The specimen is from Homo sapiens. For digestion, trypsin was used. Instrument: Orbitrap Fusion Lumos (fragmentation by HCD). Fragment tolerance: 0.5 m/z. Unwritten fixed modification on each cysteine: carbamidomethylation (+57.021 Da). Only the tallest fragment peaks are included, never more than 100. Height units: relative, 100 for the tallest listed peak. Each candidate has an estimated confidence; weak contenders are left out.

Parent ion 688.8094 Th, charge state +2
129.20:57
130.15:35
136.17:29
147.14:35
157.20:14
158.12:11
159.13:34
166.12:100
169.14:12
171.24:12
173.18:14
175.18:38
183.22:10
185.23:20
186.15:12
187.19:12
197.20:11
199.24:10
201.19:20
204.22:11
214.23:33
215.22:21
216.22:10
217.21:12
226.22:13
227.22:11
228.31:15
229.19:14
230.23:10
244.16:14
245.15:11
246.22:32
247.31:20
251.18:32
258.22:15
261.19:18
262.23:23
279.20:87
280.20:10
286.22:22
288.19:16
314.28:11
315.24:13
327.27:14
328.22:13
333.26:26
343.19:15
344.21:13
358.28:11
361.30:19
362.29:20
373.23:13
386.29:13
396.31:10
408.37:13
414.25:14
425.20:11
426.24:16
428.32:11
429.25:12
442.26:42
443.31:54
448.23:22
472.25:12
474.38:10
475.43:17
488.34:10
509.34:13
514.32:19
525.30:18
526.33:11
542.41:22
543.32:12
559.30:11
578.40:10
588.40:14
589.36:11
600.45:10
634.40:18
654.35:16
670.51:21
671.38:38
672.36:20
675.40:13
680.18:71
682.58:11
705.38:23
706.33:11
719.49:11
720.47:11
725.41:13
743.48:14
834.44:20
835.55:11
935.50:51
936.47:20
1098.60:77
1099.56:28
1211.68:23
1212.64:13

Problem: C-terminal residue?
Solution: K, lysine.

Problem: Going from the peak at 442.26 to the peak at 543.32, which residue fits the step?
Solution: Taking the difference yields 101.06, in agreement with threonine (T), residue mass 101.05.

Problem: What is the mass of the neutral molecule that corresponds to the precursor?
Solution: 1375.604 Da, from (m/z − 1.00728) × 2.

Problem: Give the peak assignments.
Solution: {"147.14": "y1 +K", "262.23": "y2 +D", "333.26": "y3 +A", "448.23": "y4 +D", "634.40": "y5 +W", "705.38": "y6 +A", "834.44": "y7 +E", "935.50": "y8 +T", "1098.60": "y9 +Y", "1211.68": "y10 +L", "166.12": "b1 +[+27.9949]-H", "279.20": "b2 +L", "442.26": "b3 +Y", "543.32": "b4 +T", "743.48": "b6 +EA", "129.20": "y1-H2O", "244.16": "y2-H2O", "315.24": "y3-H2O", "261.19": "b2-H2O", "525.30": "b4-H2O", "654.35": "b5-H2O", "725.41": "b6-H2O", "251.18": "a2", "414.25": "a3", "680.18": "p-H2O(2+)", "136.17": "imm(Y)", "159.13": "imm(W)", "706.33": "y6+i", "835.55": "y7+i", "936.47": "y8+i", "1099.56": "y9+i", "1212.64": "y10+i"}

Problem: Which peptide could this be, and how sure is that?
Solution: [+27.9949]-HLYTEAWDADK
Confidence: 0.90

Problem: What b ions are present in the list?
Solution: b1, b2, b3, b4 and b6.